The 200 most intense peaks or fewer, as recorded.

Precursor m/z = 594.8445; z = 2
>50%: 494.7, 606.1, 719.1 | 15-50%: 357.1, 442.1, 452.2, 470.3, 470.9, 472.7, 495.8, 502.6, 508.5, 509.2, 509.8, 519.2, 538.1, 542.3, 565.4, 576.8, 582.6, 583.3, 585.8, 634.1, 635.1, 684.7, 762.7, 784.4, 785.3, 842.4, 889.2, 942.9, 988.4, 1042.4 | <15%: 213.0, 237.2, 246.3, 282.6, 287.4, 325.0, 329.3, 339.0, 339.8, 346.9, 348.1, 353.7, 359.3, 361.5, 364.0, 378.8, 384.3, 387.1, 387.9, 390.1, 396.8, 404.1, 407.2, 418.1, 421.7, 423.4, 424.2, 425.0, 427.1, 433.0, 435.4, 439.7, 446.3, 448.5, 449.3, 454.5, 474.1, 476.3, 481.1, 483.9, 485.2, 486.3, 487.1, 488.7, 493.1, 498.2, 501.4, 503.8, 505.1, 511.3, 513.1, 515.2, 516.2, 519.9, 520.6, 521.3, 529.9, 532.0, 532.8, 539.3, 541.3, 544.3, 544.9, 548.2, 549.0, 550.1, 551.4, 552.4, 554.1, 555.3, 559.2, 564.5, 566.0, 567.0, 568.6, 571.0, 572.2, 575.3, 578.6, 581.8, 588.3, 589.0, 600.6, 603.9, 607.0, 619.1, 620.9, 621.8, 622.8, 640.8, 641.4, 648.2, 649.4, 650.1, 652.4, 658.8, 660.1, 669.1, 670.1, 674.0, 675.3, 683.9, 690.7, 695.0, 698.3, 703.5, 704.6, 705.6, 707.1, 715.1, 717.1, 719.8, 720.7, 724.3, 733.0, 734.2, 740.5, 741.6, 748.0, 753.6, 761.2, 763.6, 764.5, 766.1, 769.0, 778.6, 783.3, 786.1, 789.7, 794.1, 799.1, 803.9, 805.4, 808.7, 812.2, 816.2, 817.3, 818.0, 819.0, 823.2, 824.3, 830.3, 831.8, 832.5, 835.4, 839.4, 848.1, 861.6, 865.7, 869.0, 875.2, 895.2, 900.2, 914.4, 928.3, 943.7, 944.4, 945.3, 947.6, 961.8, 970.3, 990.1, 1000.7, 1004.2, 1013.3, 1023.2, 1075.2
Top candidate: ISVGILSDGTVK, probability 99%
Calculated mass: 1187.6762 Da
Precursor mass error: -1.4 ppm
Cleavages seen: 9 of 11
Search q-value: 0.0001
Precursor neutral mass: 1187.674 Da
Residues whose order the peaks leave open: I1-S2, T10-V11
Fragment annotation:
346.9	y3
404.1	y4
519.2	y5
606.1	y6
719.1	y7
832.5	y8
889.2	y9
988.4	y10
494.7	y10^2
357.1	b4
470.3	b5
583.3	b6
670.1	b7
842.4	b9
1042.4	b11
339.0	b4-H2O
452.2	b5-H2O
442.1	a5
585.8	prec-H2O^2
607.0	y6+i

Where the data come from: The sample was digested using trypsin. Instrument: Orbitrap Fusion Lumos; fragmentation: CID. Fragments were measured at unit resolution, so match them within 0.5 m/z.